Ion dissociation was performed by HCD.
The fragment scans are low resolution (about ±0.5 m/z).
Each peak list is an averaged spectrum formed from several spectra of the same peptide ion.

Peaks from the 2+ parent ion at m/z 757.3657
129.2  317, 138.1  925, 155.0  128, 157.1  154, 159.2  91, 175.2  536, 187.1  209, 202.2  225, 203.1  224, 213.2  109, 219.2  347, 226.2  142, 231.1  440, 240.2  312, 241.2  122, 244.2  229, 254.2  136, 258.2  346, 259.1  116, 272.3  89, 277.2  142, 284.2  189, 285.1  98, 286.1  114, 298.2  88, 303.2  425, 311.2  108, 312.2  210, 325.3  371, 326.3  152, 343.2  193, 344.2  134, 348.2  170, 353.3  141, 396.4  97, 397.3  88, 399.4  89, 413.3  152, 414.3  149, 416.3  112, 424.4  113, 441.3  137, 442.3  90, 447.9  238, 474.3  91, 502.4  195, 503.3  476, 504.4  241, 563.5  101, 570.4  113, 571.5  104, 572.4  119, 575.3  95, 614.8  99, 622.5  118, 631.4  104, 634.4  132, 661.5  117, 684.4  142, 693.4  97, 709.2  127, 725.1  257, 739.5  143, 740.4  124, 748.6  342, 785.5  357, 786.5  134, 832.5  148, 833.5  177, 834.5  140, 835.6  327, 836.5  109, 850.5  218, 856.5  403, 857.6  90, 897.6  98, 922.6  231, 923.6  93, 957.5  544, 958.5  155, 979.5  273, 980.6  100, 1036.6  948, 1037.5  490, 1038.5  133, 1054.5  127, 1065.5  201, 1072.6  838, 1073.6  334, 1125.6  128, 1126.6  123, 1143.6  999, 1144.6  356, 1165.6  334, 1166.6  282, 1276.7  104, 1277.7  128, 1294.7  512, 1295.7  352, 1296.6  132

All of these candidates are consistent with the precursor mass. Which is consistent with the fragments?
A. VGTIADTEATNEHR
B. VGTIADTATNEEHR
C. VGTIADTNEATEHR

Candidate B: VGTIADTATNEEHR. Series b and y, matched ions: 12 for A, 14 for B and 12 for C.

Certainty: 99%
Fragment matches: [(129.2, "a(2)+"), (175.2, "y(1)+"), (240.2, "b(3)-H2O+"), (258.2, "b(3)+"), (312.2, "y(2)+"), (353.3, "b(4)-H2O+"), (424.4, "b(5)-H2O+"), (441.3, "y(3)+"), (570.4, "y(4)+"), (572.4, "y(10)++"), (684.4, "y(5)+"), (748.6, "p-H2O++"), (785.5, "y(6)+"), (786.5, "y(6)+ M+1"), (856.5, "y(7)+"), (857.6, "y(7)+ M+1"), (957.5, "y(8)+"), (958.5, "y(8)+ M+1"), (1054.5, "y(9)-H2O+"), (1072.6, "y(9)+"), (1125.6, "y(10)-H2O+"), (1143.6, "y(10)+"), (1144.6, "y(10)+ M+1")]